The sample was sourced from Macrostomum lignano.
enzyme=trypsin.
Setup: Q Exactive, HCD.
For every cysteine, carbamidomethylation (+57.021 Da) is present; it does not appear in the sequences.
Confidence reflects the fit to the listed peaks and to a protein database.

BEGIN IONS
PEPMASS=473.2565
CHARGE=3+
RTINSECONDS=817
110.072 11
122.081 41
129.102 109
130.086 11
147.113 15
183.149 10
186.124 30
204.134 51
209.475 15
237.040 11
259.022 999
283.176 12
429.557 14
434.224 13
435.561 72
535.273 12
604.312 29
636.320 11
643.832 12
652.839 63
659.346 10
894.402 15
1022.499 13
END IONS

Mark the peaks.
129.102  y1-H2O
130.086  y1-NH3
147.113  y1
183.149  a2
186.124  y2-H2O
204.134  y2
434.224  y4
435.561  y12³⁺
535.273  y5
604.312  y11²⁺
636.320  y6
643.832  y12-H2O²⁺
652.839  y12²⁺
894.402  y8
1022.499  y9

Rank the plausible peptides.
LPGKKEETTTEGK, confident